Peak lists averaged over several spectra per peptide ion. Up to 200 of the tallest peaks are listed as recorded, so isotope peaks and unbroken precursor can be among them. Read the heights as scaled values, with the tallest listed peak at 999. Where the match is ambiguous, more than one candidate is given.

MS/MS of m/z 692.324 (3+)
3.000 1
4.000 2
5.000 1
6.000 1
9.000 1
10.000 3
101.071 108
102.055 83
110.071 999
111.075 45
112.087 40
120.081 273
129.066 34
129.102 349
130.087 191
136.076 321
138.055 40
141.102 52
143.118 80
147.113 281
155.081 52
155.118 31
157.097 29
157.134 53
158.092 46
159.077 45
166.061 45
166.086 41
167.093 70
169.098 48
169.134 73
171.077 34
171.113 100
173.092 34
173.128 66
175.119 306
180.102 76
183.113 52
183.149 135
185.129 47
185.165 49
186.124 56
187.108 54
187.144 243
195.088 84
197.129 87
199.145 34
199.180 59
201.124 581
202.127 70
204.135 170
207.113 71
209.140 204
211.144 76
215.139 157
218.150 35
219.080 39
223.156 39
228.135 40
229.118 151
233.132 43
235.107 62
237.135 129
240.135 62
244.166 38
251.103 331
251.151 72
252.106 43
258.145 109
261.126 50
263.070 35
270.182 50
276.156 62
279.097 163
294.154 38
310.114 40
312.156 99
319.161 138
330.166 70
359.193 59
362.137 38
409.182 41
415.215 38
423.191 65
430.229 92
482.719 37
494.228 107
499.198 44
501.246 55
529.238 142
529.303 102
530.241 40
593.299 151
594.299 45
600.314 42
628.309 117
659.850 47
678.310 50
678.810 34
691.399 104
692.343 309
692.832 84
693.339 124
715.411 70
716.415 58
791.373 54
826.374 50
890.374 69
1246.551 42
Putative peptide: DYIHVM(ox)DLADGHVVAM(ox)EK
Assignment confidence: 99%
PTMs: oxidation on M6 and oxidation on M16
Molecular formula: C89H139N23O30S2
Intensity explained: 43%
Bond coverage: 11 of 17
Protein match: UDP-glucose 4-epimerase (galE, P09147)
Position in protein: 232-249
Peak labels:
147.113  y1
276.156  y2
423.191  y3
494.228  y4
593.299  y5
415.215  y7²⁺
501.246  y9²⁺
279.097  b2
529.238  b4
628.309  b5
890.374  b7
1246.551  b11
791.373  b14²⁺
129.102  y1-H2O
130.087  y1-NH3
258.145  y2-H2O
359.193  y3-CH4SO
430.229  y4-CH4SO
529.303  y5-CH4SO
826.374  b7-CH4SO
251.103  a2
600.314  a5
270.182  internal-VVA
294.154  internal-GHV
310.114  internal-DGH
362.137  internal-VM(ox)D
409.182  internal-DGHV
499.198  internal-HVM(ox)D
102.055  immonium E
110.071  immonium H
136.076  immonium Y
111.075  immonium H isotope
252.106  a2 isotope
530.241  b4 isotope
594.299  y5 isotope

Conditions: Species: Escherichia coli. Precursor fragmentation: HCD.